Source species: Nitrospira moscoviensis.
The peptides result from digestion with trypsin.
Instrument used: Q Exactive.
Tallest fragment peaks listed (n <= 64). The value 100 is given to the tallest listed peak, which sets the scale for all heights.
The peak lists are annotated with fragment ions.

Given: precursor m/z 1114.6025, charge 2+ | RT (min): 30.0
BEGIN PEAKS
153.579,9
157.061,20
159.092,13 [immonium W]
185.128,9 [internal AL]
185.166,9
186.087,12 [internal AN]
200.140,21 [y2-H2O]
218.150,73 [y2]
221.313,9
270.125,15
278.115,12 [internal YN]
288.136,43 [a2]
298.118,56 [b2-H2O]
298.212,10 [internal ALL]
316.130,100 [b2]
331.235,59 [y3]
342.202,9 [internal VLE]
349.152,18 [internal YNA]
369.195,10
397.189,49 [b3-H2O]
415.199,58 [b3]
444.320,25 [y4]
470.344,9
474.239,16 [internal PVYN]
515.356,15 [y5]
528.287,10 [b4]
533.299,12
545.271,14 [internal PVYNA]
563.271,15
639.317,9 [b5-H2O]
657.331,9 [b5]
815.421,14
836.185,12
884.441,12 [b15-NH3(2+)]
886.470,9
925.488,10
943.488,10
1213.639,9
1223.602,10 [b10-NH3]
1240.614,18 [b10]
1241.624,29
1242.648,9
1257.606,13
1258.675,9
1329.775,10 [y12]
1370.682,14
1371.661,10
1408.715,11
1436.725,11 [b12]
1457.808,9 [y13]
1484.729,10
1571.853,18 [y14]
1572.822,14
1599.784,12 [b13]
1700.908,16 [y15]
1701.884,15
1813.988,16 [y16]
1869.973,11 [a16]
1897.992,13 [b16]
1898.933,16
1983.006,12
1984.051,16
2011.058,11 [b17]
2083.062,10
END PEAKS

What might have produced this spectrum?
EWVLENQANRPVYNALLAK, firm, 99%

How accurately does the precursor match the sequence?
The calculated value is m/z 1114.5948, and the resulting error is +7.0 ppm.

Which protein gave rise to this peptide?
Ketol-acid reductoisomerase (NADP(+)) (ilvC, A0A0K2G8M2), residues 288 to 306.

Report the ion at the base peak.
That's b2 at m/z 316.130, in other words the first 2 residues (EW), charge 1+.